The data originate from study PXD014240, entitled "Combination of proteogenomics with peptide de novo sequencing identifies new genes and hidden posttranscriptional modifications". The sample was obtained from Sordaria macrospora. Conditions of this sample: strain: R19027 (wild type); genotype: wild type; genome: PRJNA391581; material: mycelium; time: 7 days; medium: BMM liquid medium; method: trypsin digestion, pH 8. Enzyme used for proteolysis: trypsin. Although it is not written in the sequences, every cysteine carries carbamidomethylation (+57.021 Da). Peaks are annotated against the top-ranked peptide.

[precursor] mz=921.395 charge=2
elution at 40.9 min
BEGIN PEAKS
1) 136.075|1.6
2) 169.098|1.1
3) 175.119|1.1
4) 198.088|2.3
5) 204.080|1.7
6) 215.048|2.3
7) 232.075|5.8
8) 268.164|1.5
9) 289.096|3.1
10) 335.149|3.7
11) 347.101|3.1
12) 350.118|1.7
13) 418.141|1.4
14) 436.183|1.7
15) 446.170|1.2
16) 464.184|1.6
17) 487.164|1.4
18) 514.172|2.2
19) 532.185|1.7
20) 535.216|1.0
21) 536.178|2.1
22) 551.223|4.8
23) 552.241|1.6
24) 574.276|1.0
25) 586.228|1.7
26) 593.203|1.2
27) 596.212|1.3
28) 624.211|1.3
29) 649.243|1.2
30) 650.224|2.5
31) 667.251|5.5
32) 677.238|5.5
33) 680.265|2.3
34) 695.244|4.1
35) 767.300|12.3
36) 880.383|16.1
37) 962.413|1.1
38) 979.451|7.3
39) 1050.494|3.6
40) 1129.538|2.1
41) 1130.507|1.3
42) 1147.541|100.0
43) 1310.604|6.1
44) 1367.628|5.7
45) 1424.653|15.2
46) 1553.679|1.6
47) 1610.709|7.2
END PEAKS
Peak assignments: 175.119 y1; 335.149 y2; 551.223 y4; 680.265 y5; 767.300 y6; 880.383 y7; 979.451 y8; 1050.494 y9; 1147.541 y10; 574.276 y10²⁺; 1310.604 y11; 1367.628 y12; 1424.653 y13; 1553.679 y14; 1610.709 y15; 232.075 b2; 289.096 b3; 418.141 b4; 532.185 b6; 695.244 b7; 962.413 b10; 1129.538 y10-H2O; 1130.507 y10-NH3; 514.172 b6-H2O; 677.238 b7-H2O; 204.080 a2; 667.251 a7; 169.098 internal PA; 268.164 internal PAV; 347.101 internal CGE; 136.075 immonium Y
Top hit: ACGEGGYPAVLSESECR
Chance of being right: 0.99
Runners-up: n/a
Modifications: only the fixed ones
Molecular formula: C74H116N22O29S2
Calculated mass: 1840.7720 Da
Protein: Carboxypeptidase (SMACR_01911, A0A8S8ZX07)
Protein positions: 324-340
Species: Sordaria macrospora
Order not fixed by the main ion series: A1-C2, S14-E15